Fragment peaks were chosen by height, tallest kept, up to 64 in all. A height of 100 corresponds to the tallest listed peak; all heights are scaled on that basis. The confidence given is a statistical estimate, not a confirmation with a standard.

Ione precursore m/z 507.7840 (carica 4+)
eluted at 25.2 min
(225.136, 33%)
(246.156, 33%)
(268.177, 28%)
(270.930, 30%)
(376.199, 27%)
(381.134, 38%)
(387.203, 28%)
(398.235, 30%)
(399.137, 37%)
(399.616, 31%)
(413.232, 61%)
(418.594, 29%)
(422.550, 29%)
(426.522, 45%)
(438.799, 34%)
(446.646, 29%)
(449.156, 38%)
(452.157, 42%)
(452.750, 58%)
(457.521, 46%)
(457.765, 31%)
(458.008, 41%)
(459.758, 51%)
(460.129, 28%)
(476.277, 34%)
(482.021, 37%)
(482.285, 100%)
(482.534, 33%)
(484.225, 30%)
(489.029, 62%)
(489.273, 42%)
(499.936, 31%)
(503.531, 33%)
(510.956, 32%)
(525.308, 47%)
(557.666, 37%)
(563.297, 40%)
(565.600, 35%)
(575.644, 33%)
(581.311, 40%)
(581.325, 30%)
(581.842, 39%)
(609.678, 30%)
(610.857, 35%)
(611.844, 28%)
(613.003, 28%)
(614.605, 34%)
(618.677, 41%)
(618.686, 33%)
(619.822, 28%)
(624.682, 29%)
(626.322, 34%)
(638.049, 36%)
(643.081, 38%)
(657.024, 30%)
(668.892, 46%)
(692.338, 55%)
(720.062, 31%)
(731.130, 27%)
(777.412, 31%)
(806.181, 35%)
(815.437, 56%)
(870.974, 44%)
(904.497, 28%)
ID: RKYDEVLHMVRNAKLVG
Certainty: strong, 90%
Modified residues: none | Precursor mass error: -1.5 ppm | Matched intensity: 19% | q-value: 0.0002 | Neutral mass: 2027.107 Da | Order not shown by the fragments: K2-D4, V6-L7, H8-K14, V16-G17
What each peak is:
ion	m/z
b2-NH3	268.18
b6-H2O(2+)	387.20
b7(2+)	452.75
p-NH3(4+)	503.53
b4	563.30
y11-NH3(2+)	610.86
b15(3+)	618.68
y16(3+)	624.68
y12(2+)	668.89
b5	692.34
b14(2+)	870.97
b7	904.50

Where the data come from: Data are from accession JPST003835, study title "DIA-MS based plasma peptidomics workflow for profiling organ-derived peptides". The material is from Mus musculus. Sample details: material: liver; extract: endogenous peptide extract. Protease: none. Acquisition instrument: timsTOF HT.